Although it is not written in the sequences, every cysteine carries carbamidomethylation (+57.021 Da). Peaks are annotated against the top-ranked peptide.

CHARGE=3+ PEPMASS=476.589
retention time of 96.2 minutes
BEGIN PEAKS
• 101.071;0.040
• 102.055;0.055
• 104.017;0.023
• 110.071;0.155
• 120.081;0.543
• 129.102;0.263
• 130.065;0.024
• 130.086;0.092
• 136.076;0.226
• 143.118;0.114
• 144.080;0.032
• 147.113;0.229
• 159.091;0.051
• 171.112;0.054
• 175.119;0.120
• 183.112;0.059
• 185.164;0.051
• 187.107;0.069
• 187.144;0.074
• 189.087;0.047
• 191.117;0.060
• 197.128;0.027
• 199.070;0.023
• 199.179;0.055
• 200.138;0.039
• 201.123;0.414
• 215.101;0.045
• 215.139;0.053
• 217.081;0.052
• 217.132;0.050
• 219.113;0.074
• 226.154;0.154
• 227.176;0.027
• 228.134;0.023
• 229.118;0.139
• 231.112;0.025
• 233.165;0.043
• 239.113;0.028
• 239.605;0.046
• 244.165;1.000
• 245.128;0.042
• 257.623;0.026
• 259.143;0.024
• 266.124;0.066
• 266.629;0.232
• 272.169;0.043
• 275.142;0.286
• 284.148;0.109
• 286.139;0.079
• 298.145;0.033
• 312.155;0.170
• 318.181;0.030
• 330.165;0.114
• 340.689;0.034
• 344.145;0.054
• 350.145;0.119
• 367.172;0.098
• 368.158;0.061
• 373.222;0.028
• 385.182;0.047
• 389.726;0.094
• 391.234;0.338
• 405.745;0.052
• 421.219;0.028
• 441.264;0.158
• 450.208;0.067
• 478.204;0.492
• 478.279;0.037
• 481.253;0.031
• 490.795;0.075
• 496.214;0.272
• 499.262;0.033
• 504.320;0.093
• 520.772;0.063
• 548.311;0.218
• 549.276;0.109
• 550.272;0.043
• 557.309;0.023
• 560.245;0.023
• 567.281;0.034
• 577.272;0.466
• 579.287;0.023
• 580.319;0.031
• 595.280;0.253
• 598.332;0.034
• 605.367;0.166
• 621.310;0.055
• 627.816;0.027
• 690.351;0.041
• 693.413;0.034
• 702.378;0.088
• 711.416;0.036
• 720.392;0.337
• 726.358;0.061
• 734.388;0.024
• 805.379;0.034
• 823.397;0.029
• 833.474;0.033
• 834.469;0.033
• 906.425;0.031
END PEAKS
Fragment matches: 147.113 = y1 +K | 244.165 = y2 +P | 391.234 = y3 +F | 504.320 = y4 +L | 605.367 = y5 +T | 720.392 = y6 +D | 833.474 = y7 +L | 368.158 = b3 +ETH | 496.214 = b4 +Q | 595.280 = b5 +V | 298.145 = b5++ | 823.397 = b7 +LD | 129.102 = y1-H2O | 130.086 = y1-NH3 | 226.154 = y2-H2O | 373.222 = y3-H2O | 702.378 = y6-H2O | 350.145 = b3-H2O | 478.204 = b4-H2O | 239.605 = b4-H2O++ | 577.272 = b5-H2O | 690.351 = b6-H2O | 805.379 = b7-H2O | 906.425 = b8-H2O | 102.055 = a1 | 187.144 = internal-TL-CO | 189.087 = internal-DT-CO | 197.128 = internal-TL-H2O | 199.070 = internal-DT-H2O | 200.138 = internal-QV-CO | 201.123 = internal-LD-CO | 215.139 = internal-TL | 217.081 = internal-DT | 217.132 = internal-FP-CO | 228.134 = internal-QV | 229.118 = internal-LD | 239.113 = internal-TH | 245.128 = internal-FP | 266.124 = internal-HQ | 312.155 = internal-LDT-H2O | 330.165 = internal-LDT | 367.172 = internal-THQ | 478.279 = internal-HQVL | 101.071 = immonium Q | 110.071 = immonium H | 120.081 = immonium F
Sequence: ETHQVLDTLFPK (99%)
Mods: none
Molecular formula: C65H102N16O20
Monoisotopic mass: 1426.7456 Da
Intensity explained: 66%
Cleavages seen: 9 of 11
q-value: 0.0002
Protein's organism: Mus musculus
Observed mass: 1426.745 Da
Residues whose order the peaks leave open: E1-H3

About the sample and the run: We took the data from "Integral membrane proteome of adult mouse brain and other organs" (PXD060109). Organism of origin: Mus musculus. The sample: genotype: wild type; material: intestine; extract: integral membrane fraction (carbonate-extracted); time: adult. Protease for the digest: trypsin.